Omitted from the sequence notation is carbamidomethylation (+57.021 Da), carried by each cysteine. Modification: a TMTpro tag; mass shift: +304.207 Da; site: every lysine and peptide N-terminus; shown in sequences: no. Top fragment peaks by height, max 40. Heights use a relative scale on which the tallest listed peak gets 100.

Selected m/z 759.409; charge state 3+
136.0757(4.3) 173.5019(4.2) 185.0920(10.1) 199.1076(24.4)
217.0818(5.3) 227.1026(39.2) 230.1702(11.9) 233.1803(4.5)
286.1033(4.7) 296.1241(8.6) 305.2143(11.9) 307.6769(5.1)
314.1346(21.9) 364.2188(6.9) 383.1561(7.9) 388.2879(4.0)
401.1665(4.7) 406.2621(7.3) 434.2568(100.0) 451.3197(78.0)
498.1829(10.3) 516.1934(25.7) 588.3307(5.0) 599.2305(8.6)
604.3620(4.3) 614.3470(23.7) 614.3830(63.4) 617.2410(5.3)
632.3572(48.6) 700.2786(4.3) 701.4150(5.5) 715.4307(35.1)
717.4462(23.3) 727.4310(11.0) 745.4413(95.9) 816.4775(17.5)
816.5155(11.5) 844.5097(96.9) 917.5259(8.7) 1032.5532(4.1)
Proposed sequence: EPTLVPESSDTTTYK, probability 0.99
Formula: C88[13C]14H164N18[15N]4O35
Matched intensity: 89%
Bonds covered: 10 of 14
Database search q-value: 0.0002
Order taken from the database: P2-T3, P6-S9
What each peak is:
136.0757(4.3) [imm. Y] 173.5019(4.2) [?] 185.0920(10.1) [?] 199.1076(24.4) [PT internal]
217.0818(5.3) [ES internal] 227.1026(39.2) [PE internal] 230.1702(11.9) [?] 233.1803(4.5) [?]
286.1033(4.7) [?] 296.1241(8.6) [PES-H2O internal] 305.2143(11.9) [cleaved tag] 307.6769(5.1) [?]
314.1346(21.9) [PES internal] 364.2188(6.9) [?] 383.1561(7.9) [?] 388.2879(4.0) [?]
401.1665(4.7) [PESS internal] 406.2621(7.3) [a1] 434.2568(100.0) [b1] 451.3197(78.0) [y1]
498.1829(10.3) [?] 516.1934(25.7) [PESSD internal] 588.3307(5.0) [?] 599.2305(8.6) [?]
604.3620(4.3) [a3] 614.3470(23.7) [b3-H2O] 614.3830(63.4) [y2] 617.2410(5.3) [PESSDT internal]
632.3572(48.6) [b3] 700.2786(4.3) [?] 701.4150(5.5) [?] 715.4307(35.1) [y3]
717.4462(23.3) [a4] 727.4310(11.0) [b4-H2O] 745.4413(95.9) [b4] 816.4775(17.5) [y4]
816.5155(11.5) [a5] 844.5097(96.9) [b5] 917.5259(8.7) [y5] 1032.5532(4.1) [y6]

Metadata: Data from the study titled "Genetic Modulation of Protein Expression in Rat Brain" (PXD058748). The material is from Rattus norvegicus. Recorded for this sample: material: whole brain. The enzyme used for digestion was trypsin. Note that the data were acquired on Orbitrap Fusion with HCD fragmentation.